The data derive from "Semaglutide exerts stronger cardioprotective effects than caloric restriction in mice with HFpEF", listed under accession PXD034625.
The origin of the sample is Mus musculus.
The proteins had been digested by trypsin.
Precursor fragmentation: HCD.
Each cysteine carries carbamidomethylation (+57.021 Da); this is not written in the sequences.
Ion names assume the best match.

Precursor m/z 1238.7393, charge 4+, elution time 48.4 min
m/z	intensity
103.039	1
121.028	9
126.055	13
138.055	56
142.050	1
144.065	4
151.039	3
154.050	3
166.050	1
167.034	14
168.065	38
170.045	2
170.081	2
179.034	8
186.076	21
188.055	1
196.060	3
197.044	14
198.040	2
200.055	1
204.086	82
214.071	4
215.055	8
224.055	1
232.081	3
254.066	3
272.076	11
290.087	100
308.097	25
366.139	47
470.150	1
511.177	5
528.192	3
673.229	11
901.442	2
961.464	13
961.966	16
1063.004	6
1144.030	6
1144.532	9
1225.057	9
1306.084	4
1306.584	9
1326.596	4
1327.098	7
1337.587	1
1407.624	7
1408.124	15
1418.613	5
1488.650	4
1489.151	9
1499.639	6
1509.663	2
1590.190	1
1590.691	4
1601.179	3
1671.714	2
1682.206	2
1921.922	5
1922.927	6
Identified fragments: none
Candidate: none found
Neutral mass: 4950.928 Da